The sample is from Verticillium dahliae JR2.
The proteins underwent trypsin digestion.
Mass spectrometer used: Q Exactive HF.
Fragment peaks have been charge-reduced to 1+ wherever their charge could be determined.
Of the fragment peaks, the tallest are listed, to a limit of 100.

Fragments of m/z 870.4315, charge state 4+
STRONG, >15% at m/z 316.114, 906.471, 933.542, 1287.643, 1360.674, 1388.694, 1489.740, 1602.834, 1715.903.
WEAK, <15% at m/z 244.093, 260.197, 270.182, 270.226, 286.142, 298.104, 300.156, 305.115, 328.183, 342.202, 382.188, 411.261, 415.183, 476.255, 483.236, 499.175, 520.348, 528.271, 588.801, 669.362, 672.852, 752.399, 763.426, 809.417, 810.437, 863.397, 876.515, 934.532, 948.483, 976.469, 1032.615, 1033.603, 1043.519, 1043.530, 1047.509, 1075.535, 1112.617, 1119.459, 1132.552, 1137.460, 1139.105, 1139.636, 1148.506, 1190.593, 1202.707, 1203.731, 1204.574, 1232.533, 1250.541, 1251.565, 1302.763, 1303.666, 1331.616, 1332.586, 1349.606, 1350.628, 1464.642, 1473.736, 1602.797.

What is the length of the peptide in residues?
Its length is 31 residues.

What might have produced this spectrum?
EGENSTFDKELVDAEVIITTPFHPGYLTAER (prob. 0.99)

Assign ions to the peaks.
int EN 244.093 | b3-H2O 298.104 | int AEV 300.156 | b3 316.114 | int LVD 328.183 | int ELV 342.202 | int PFH 382.188 | int VDAE 415.183 | y4 476.255 | int TPFH 483.236 | b5-H2O 499.175 | y6 752.399 | y7 809.417 | y8 906.471 | y9 1043.530 | b10-H2O 1119.459 | b10 1137.460 | y10 1190.593 | b11-H2O 1232.533 | b11 1250.541 | y11 1287.643 | b12-H2O 1331.616 | b12-NH3 1332.586 | b12 1349.606 | y12 1388.694 | b13 1464.642 | y13 1489.740 | y14 1602.834 | y15 1715.903

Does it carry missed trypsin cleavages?
n = 1; after K9.

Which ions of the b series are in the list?
b3, b10, b11, b12 and b13.

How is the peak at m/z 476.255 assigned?
At m/z 476.255: y4, corresponding to the last 4 residues (TAER), charge 1+.

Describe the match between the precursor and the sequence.
With a calculated m/z of 870.4308, the error comes to +0.8 ppm.